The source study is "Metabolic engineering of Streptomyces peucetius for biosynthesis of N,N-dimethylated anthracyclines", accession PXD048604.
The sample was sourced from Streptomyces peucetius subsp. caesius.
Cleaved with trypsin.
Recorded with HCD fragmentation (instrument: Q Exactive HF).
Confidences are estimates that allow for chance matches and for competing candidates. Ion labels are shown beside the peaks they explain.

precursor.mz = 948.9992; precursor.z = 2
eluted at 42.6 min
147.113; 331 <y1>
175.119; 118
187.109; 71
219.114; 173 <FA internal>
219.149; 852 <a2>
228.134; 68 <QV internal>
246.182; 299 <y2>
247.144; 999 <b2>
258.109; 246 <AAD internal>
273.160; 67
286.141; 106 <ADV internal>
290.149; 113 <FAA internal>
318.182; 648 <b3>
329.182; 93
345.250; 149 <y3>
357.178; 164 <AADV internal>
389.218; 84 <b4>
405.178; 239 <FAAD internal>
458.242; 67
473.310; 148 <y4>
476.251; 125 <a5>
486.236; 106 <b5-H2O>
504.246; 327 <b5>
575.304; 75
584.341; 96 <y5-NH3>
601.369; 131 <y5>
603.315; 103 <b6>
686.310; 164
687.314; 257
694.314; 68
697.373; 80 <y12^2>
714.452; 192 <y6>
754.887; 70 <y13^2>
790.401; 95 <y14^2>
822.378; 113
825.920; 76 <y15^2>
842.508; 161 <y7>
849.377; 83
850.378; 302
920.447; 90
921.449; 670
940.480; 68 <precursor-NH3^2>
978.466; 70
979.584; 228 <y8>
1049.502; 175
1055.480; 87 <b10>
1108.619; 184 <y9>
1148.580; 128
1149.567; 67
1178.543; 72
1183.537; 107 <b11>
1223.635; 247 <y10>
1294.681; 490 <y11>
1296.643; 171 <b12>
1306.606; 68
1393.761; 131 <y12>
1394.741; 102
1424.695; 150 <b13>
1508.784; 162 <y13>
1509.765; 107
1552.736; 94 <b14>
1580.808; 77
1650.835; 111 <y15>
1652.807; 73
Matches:
#1 VFAADVADEHQLQQVVK, 0.99
Modifications: none; Formula: C84H133N23O27; Calculated monoisotopic mass: 1895.9741 Da; Precursor mass error: +5.1 ppm; Matched intensity: 73%; Neutral mass: 1895.984 Da